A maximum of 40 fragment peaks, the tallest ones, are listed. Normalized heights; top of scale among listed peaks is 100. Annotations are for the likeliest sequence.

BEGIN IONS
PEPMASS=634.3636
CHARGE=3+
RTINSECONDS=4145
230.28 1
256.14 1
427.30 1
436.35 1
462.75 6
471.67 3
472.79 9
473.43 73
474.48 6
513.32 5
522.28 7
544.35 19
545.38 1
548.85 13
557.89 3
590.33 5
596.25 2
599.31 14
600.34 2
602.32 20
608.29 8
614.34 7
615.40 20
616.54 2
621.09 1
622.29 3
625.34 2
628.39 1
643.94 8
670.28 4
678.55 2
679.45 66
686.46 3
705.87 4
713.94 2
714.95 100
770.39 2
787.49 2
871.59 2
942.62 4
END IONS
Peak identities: 473.43 is y2 | 544.35 is y3 | 615.40 is y4 | 686.46 is y5 | 787.49 is y6 | 602.32 is b4 | 522.28 is b9++ | 608.29 is b11++ | 643.94 is b12++ | 679.45 is b13++ | 714.95 is b14++ | 462.75 is b8-H2O++ | 548.85 is b10-H2O++ | 599.31 is b11-H2O++ | 670.28 is b13-H2O++ | 705.87 is b14-H2O++ | 474.48 is y2 iso1 | 545.38 is y3 iso1 | 616.54 is y4 iso1
Suggested sequence: [TMT6plex]-ETAAPATATATAAAPK[TMT6plex], probability 99%
PTMs: a TMT 6/10/11-plex tag on the N-terminus and a TMT 6/10/11-plex tag on K16 | Formula: C77[13C]8H143N19[15N]2O27 | Calculated monoisotopic mass: 1900.0671 Da | Error: +1.0 ppm | Bonds covered: 7 of 15 | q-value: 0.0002 | Observed mass: 1900.069 Da | Residues whose order the peaks leave open: E1-A4, P5-T9, P15-K16

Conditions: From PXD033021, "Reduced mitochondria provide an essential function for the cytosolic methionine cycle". The biological material was derived from Paratrimastix pyriformis. The sample: material: cells; tmt channels: differential centrifugation subcellular fractions (LOPIT). Proteins were cut into peptides with trypsin. Data were collected with CID fragmentation on Orbitrap Fusion. The fragment scans are low resolution (about ±0.5 m/z).